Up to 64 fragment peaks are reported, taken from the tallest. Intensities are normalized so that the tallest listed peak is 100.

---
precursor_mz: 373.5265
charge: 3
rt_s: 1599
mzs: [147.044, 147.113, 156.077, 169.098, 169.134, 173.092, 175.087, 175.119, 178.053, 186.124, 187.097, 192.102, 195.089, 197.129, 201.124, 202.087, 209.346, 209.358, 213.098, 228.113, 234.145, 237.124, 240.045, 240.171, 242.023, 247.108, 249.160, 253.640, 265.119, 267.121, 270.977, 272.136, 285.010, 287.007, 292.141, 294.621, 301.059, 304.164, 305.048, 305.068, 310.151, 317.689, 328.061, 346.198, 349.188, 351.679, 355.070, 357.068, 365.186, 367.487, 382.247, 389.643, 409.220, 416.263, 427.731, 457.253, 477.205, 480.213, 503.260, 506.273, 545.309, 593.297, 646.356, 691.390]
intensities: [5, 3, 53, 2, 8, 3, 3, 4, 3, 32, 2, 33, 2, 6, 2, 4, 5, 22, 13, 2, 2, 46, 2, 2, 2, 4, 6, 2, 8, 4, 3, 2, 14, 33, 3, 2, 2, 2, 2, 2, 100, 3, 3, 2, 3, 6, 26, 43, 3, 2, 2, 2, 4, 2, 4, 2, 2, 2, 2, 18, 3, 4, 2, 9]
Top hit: YTYGKPVPGH [confident, 99%]
Error: +1.8 ppm
Matched intensity: 54%
Backbone bonds with an ion: 8 of 9
Specificity: one end was not made by the enzyme
Order not shown by the fragments: Y1-T2
Fragment assignments: y1 156.077; y2 213.098; y3 310.151; y4 409.220; y5 506.273; y5++ 253.640; y6++ 317.689; y7 691.390; y7++ 346.198; y8++ 427.731; b2 265.119; y2-H2O 195.089; y3-H2O 292.141; b2-H2O 247.108; a2 237.124; internal PV-CO 169.134; internal GK 186.124; internal PV 197.129; internal YGK 349.188; internal GKPV 382.247

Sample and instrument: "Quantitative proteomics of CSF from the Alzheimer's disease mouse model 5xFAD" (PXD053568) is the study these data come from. The sample was taken from Mus musculus. 5 µL CSF digested with LysC/trypsin in ammonium bicarbonate with deoxycholate, reduced and alkylated, STAGE-tip C18 desalting; EASY-nLC 1000, 120 min gradient, Q Exactive HF, DDA and DIA; label-free quantification. Conditions of this sample: material: cerebrospinal fluid. Enzymatic digestion was performed using trypsin. Data were collected with HCD fragmentation on Q Exactive HF.